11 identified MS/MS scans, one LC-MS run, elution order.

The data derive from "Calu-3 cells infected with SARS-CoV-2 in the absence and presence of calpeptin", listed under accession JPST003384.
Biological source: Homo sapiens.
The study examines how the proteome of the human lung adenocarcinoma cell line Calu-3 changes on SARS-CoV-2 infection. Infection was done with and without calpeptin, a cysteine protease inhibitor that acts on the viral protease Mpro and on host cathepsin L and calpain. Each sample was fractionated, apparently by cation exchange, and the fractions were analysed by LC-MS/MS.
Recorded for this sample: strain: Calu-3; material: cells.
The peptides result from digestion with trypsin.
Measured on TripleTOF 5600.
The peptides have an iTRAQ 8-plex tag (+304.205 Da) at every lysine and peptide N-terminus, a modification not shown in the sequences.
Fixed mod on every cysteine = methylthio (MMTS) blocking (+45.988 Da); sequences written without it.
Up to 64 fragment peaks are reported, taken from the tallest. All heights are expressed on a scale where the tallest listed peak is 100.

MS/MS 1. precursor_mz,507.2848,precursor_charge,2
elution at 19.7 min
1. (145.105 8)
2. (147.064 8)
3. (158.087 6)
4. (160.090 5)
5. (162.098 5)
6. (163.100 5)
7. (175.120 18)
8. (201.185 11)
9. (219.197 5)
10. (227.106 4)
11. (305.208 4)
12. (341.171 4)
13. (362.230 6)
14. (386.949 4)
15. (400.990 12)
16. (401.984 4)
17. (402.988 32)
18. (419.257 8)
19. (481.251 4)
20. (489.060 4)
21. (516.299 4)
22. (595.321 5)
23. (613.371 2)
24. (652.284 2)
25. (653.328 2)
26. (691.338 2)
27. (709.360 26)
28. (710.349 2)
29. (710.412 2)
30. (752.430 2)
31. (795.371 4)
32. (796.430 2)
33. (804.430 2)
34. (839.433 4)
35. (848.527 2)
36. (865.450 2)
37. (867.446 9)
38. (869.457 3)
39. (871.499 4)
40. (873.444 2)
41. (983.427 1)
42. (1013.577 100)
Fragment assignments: 175.120 (y(1)+ +R) | 595.321 (y(5)+) | 362.230 (b(1)+ +G) | 419.257 (b(2)+ +G) | 516.299 (b(3)+ +P) | 613.371 (b(4)+ +P) | 710.412 (b(5)+ +P) | 1013.577 (prec+)
Shortlist:
1. GGPPPER	90%
Chemical formula: C37[13C]7H72N13[15N]O13
Cleavages seen: 6 of 6
Observed mass: 1012.555 Da

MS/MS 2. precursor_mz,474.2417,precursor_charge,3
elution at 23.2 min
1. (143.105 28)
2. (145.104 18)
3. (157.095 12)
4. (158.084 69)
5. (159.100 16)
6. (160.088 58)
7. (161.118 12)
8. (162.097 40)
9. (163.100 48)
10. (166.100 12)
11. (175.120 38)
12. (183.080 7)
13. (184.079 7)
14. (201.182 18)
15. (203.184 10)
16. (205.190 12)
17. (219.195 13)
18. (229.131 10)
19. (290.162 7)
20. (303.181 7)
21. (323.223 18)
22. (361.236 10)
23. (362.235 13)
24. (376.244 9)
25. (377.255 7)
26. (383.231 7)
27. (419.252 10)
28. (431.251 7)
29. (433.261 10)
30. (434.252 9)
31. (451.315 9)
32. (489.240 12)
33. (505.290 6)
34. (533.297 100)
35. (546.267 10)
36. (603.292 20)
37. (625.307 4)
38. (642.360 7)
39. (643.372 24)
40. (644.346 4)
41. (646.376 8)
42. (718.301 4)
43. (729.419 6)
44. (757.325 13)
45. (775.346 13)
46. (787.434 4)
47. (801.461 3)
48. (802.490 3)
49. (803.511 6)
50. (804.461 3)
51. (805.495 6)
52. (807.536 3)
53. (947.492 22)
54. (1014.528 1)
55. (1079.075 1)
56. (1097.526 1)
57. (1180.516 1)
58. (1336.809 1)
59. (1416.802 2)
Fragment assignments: 175.120 (y(1)+ +R) | 489.240 (y(5)+) | 546.267 (y(6)+ +G) | 603.292 (y(7)+ +G) | 718.301 (y(8)+ +D) | 775.346 (y(9)+ +G) | 362.235 (b(1)+ +G) | 419.252 (b(2)+ +G) | 533.297 (b(3)+ +N) | 646.376 (b(4)+ +I) | 757.325 (y(9)-H2O+)
Shortlist:
1. GGNIGDGGGAADR	99%
Chemical formula: C49[13C]7H93N20[15N]O22
Cleavages seen: 9 of 12
Observed mass: 1419.703 Da

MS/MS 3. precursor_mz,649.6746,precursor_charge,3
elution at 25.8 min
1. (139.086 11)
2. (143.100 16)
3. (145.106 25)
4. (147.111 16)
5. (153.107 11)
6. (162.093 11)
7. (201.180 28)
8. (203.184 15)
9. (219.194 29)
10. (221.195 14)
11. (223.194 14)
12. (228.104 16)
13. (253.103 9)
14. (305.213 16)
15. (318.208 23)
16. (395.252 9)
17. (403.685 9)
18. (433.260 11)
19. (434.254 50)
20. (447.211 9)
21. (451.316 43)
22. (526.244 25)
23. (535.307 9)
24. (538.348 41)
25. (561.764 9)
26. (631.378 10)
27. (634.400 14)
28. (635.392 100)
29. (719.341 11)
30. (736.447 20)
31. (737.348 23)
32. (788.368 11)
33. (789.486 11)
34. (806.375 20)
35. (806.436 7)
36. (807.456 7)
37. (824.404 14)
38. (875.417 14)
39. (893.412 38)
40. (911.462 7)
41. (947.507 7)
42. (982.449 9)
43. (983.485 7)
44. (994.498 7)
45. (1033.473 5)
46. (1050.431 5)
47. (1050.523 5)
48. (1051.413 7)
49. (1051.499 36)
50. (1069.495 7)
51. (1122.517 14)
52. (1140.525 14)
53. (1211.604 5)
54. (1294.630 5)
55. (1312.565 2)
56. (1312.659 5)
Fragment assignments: 451.316 (y(1)+ +K) | 538.348 (y(2)+ +S) | 635.392 (y(3)+ +P) | 318.208 (y(3)++) | 736.447 (y(4)+ +T) | 434.254 (b(1)+ +E) | 535.307 (b(2)+ +T) | 737.348 (b(4)+ +DS) | 824.404 (b(5)+ +S) | 982.449 (b(7)+ +SA) | 1069.495 (b(8)+ +S) | 1140.525 (b(9)+ +A) | 789.486 (y(5)-H2O+) | 719.341 (b(4)-H2O+) | 806.375 (b(5)-H2O+) | 893.412 (b(6)-H2O+) | 1051.499 (b(8)-H2O+) | 1122.517 (b(9)-H2O+) | 1294.630 (b(11)-H2O+) | 305.213 (tag ion)
Shortlist:
1. ETDSSSASAATPSK	99%
Chemical formula: C66[13C]14H135N21[15N]2O32
Cleavages seen: 11 of 13
Observed mass: 1946.002 Da

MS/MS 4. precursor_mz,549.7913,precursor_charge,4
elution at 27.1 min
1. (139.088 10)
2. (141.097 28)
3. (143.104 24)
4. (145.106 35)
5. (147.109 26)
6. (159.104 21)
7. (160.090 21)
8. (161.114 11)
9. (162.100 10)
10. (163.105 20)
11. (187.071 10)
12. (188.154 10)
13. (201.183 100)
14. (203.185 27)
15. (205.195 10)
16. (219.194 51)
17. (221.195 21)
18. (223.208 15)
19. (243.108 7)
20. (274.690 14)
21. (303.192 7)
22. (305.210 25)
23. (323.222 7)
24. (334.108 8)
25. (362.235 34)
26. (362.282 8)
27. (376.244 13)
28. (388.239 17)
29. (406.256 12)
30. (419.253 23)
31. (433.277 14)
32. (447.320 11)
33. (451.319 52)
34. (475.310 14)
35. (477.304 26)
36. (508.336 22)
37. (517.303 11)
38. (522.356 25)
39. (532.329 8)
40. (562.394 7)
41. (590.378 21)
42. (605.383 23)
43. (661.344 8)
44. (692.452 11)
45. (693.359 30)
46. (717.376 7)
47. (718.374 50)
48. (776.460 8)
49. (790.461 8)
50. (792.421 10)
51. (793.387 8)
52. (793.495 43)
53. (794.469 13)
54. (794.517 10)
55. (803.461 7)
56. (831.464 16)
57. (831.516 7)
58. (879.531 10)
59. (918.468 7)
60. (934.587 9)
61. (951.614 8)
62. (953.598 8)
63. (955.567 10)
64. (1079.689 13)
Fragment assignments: 451.319 (y(1)+ +K) | 274.690 (y(2)++ +P) | 605.383 (y(3)+ +G) | 303.192 (y(3)++) | 790.461 (y(5)+ +GQ) | 419.253 (b(1)+ +N) | 661.344 (b(4)+ +QGG) | 718.374 (b(5)+ +G) | 831.464 (b(6)+ +L) | 803.461 (a(6)+) | 305.210 (tag ion)
Shortlist:
1. NQGGGLSSSGAGEGQGPK	90%
Chemical formula: C76[13C]14H150N28[15N]2O33
Cleavages seen: 8 of 17
Observed mass: 2195.136 Da

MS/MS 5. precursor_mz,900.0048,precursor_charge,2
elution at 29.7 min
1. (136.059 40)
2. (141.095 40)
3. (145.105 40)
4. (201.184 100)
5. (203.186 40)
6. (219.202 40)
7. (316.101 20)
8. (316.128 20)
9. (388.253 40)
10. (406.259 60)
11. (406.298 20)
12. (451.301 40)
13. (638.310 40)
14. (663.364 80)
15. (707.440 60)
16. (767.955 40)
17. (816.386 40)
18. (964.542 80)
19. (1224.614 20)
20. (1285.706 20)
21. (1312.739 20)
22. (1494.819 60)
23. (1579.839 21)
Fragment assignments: 707.440 (y(4)+) | 406.259 (b(1)+ +T) | 663.364 (b(3)+ +QE) | 964.542 (b(6)+ +TLS)
Shortlist:
1. TQETLSQAGQK	90%
Chemical formula: C62[13C]14H131N21[15N]2O26
Cleavages seen: 4 of 10
Observed mass: 1797.995 Da

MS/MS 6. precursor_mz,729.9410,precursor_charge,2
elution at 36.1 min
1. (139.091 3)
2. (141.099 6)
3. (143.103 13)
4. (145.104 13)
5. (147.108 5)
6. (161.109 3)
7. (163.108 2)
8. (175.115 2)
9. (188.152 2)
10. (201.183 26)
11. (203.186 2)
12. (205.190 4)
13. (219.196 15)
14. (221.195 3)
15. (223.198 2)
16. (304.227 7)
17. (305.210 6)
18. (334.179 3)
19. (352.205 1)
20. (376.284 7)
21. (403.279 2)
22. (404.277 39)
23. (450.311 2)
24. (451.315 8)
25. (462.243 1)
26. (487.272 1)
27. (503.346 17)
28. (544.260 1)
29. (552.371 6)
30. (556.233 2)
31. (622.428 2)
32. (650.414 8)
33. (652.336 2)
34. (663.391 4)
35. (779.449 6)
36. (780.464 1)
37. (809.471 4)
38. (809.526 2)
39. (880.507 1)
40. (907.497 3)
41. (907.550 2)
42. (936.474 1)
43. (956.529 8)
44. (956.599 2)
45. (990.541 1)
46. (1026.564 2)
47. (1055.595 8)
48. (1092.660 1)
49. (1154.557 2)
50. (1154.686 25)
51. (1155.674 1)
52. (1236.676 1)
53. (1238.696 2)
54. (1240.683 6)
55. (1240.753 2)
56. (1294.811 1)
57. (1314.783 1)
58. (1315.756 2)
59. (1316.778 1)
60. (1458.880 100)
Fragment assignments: 451.315 (y(1)+ +K) | 956.529 (y(5)+) | 1055.595 (y(6)+ +V) | 404.277 (b(1)+ +V) | 503.346 (b(2)+ +V) | 650.414 (b(3)+ +F) | 779.449 (b(4)+ +E) | 663.391 (y(3)-NH3+) | 990.541 (b(6)-H2O+) | 376.284 (a(1)+) | 305.210 (tag ion)
Shortlist:
1. VVFEQTK	99%
Chemical formula: C53[13C]14H111N15[15N]2O18
Cleavages seen: 5 of 6
Observed mass: 1457.867 Da

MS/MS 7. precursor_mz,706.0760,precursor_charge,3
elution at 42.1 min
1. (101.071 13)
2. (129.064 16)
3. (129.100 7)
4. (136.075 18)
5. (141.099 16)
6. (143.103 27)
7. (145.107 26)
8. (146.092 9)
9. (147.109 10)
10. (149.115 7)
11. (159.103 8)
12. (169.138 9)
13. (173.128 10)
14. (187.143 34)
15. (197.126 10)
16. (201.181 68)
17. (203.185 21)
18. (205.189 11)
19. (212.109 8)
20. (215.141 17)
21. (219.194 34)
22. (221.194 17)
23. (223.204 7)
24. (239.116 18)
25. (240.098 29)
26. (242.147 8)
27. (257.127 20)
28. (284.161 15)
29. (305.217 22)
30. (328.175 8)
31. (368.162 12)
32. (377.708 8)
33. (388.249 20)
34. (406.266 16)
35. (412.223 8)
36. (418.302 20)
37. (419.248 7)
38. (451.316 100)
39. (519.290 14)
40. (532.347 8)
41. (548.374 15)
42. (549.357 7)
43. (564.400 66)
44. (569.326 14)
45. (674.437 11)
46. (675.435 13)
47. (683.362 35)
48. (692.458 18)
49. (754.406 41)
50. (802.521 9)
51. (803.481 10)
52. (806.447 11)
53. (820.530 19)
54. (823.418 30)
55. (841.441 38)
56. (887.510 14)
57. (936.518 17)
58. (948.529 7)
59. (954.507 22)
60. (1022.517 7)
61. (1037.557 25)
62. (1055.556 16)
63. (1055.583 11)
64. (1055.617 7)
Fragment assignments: 451.316 (y(1)+ +K) | 564.400 (y(2)+ +L) | 692.458 (y(3)+ +Q) | 820.530 (y(4)+ +Q) | 406.266 (b(1)+ +T) | 569.326 (b(2)+ +Y) | 683.362 (b(3)+ +N) | 754.406 (b(4)+ +A) | 841.441 (b(5)+ +S) | 954.507 (b(6)+ +I) | 1055.556 (b(7)+ +T) | 675.435 (y(3)-NH3+) | 803.481 (y(4)-NH3+) | 823.418 (b(5)-H2O+) | 936.518 (b(6)-H2O+) | 1037.557 (b(7)-H2O+) | 242.147 (internal-LQ) | 101.071 (imm(Q)) | 136.075 (imm(Y))
Shortlist:
1. TYNASITLQQQLK	99%
Chemical formula: C80[13C]14H158N24[15N]2O28
Cleavages seen: 11 of 12
Observed mass: 2115.206 Da

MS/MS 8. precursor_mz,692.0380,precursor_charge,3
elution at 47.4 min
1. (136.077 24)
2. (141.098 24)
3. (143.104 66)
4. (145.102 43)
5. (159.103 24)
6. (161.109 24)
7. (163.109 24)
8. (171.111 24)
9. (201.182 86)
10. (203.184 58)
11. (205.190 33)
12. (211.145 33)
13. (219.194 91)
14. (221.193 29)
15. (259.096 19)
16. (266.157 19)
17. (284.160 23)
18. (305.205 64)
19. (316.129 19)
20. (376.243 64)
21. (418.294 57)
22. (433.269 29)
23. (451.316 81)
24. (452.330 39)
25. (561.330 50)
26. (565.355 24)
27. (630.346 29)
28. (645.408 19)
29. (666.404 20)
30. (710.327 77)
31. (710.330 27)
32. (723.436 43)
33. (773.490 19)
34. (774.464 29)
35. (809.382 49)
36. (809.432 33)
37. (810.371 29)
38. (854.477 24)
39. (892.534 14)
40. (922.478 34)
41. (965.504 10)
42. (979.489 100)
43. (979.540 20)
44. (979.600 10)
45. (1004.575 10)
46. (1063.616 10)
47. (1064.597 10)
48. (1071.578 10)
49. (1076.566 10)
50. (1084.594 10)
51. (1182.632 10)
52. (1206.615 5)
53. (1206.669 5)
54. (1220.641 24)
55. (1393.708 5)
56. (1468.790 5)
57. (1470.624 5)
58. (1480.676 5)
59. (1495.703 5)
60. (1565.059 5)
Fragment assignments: 451.316 (y(1)+ +K) | 565.355 (y(2)+ +N) | 666.404 (y(3)+ +T) | 723.436 (y(4)+ +G) | 854.477 (y(5)+ +M) | 376.243 (b(1)+ +A) | 433.269 (b(2)+ +G) | 561.330 (b(3)+ +Q) | 710.327 (b(4)+ +C) | 809.382 (b(5)+ +V) | 922.478 (b(6)+ +I) | 979.489 (b(7)+ +G) | 1220.641 (b(9)+ +LQ) | 965.504 (y(6)-NH3+)
Shortlist:
1. AGQCVIGLQMGTNK	99%
Chemical formula: C73[13C]14H152N24[15N]2O25S3
Cleavages seen: 12 of 13
Observed mass: 2073.092 Da

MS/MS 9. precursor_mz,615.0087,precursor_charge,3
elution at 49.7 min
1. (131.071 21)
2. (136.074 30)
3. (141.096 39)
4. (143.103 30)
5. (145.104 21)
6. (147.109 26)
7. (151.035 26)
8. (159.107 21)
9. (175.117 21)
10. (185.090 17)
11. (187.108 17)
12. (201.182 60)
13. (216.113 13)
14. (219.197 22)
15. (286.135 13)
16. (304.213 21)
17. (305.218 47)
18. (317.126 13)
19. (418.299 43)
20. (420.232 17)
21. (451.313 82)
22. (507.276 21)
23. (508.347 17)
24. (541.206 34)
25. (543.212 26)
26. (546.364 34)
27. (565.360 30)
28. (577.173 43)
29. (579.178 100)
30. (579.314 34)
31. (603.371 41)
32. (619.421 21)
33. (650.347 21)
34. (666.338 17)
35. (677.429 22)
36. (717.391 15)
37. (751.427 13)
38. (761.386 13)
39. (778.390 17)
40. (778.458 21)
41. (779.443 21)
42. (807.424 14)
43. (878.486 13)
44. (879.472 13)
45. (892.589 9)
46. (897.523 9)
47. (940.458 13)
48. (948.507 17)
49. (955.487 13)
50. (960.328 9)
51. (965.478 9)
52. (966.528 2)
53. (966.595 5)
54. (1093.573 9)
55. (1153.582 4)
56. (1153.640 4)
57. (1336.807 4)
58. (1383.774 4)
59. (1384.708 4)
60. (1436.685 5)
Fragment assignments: 175.117 (y(1)+ +R) | 1093.573 (y(9)+) | 418.299 (b(1)+ +I) | 546.364 (b(2)+ +Q) | 603.371 (b(3)+ +G) | 879.472 (b(5)+ +FE) | 966.528 (b(6)+ +S) | 761.386 (y(6)-NH3+) | 948.507 (b(6)-H2O+)
Shortlist:
1. IQGFESVQVTQFR	90%
Chemical formula: C76[13C]7H131N22[15N]O24
Cleavages seen: 7 of 12
Observed mass: 1842.004 Da

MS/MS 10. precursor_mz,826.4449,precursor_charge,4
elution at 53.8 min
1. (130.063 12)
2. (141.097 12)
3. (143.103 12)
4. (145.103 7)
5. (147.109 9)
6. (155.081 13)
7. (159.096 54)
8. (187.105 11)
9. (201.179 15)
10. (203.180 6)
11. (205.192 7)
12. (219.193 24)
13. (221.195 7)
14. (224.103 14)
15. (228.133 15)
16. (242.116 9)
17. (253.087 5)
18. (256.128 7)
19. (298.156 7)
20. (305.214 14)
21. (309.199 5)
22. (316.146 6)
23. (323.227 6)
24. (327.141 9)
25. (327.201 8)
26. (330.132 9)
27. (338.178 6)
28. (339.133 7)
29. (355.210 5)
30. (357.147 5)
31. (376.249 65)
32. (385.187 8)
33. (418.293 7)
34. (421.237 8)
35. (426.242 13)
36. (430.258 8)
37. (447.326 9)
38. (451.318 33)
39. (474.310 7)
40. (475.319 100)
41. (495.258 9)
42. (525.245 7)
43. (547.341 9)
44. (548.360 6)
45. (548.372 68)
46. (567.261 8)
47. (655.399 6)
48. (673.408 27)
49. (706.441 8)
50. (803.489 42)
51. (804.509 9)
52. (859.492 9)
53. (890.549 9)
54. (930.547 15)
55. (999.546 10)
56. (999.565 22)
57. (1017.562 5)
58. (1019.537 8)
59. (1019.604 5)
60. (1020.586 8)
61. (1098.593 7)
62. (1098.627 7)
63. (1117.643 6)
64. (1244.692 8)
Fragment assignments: 451.318 (y(1)+ +K) | 548.372 (y(2)+ +P) | 706.441 (y(4)+ +GT) | 803.489 (y(5)+ +P) | 376.249 (b(1)+ +A) | 475.319 (b(2)+ +V) | 673.408 (b(4)+ +PT) | 859.492 (b(5)+ +W) | 930.547 (b(6)+ +A) | 1017.562 (b(7)+ +S) | 1244.692 (b(9)+ +VQ) | 655.399 (b(4)-H2O+) | 999.565 (b(7)-H2O+) | 1098.627 (b(8)-H2O+) | 447.326 (a(2)+) | 155.081 (internal-PG) | 228.133 (internal-VQ) | 256.128 (internal-PGT) | 327.201 (internal-VQV) | 330.132 (internal-VDD) | 385.187 (internal-PTW) | 305.214 (tag ion)
Shortlist:
1. AVPTWASVQVVDDPGSLASVESPGTPK	90%
Chemical formula: C133[13C]14H236N36[15N]2O47
Cleavages seen: 11 of 26
Observed mass: 3301.750 Da

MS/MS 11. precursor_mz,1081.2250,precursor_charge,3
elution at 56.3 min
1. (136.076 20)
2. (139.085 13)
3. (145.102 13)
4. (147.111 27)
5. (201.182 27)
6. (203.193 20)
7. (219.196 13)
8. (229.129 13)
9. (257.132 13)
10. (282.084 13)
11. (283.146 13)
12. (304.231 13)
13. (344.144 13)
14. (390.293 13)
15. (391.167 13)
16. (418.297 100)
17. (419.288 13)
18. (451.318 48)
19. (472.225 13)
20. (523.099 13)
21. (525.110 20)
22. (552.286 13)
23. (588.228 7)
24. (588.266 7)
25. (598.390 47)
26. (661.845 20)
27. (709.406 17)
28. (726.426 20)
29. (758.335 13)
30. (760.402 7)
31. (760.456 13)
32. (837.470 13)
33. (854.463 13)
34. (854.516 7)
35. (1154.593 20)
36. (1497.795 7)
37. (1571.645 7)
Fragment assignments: 451.318 (y(1)+ +K) | 598.390 (y(2)+ +F) | 854.516 (y(4)+ +QQ) | 1154.593 (y(7)+ +DNA) | 418.297 (b(1)+ +L) | 760.456 (b(5)+) | 709.406 (y(3)-NH3+) | 837.470 (y(4)-NH3+) | 552.286 (internal-QFYL) | 136.076 (imm(Y))
Shortlist:
1. LPSTGEGTQFYLFENVDNAQQFK	90%
Chemical formula: C133[13C]14H221N35[15N]2O45
Cleavages seen: 6 of 22
Observed mass: 3240.653 Da